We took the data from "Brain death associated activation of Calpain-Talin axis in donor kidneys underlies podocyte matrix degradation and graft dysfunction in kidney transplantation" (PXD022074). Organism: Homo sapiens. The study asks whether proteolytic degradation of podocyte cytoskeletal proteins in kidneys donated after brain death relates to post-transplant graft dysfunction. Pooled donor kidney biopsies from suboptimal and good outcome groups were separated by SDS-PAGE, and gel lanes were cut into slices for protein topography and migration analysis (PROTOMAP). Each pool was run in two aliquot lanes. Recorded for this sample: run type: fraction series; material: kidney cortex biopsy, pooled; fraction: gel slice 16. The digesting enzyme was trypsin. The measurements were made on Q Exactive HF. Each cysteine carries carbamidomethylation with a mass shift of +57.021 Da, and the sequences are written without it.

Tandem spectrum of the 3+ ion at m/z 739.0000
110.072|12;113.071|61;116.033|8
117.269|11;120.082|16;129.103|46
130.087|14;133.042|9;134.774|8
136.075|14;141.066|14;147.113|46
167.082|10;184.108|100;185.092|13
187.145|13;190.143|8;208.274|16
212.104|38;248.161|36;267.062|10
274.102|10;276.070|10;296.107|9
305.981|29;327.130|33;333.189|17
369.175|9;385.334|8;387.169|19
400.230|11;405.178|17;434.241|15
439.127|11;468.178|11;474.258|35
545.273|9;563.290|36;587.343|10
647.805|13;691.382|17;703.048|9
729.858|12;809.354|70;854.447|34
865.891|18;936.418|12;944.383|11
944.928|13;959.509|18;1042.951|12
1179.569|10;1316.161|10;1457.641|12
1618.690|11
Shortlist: {"[+26.0157]-NADGTICYDSTHYKETWK": "85%"}
PTMs: an acetaldehyde adduct on the N-terminus; Calculated monoisotopic mass: 2213.9688 Da; Precursor error: +4.2 ppm; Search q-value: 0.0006; Measured neutral mass: 2213.978 Da
Ion assignments: 184.108 = a2, 809.354 = y12++, 113.071 = a1, 129.103 = y1-H2O, 147.113 = y1, 212.104 = b2, 563.290 = y4, 854.447 = y6, 327.130 = b3, 865.891 = y13++, 691.382 = y5, 333.189 = y2, 434.241 = y3, 130.087 = y1-NH3, 141.066 = b1, 136.075 = imm(Y), 944.928 = y15++, 647.805 = y10++, 110.072 = imm(H), 1457.641 = y11, 936.418 = y15-NH3++, 468.178 = b5-NH3, 439.127 = internal CYD, 274.102 = internal DGT, 1179.569 = y9, 545.273 = y4-H2O, 133.042 = imm(C(cam))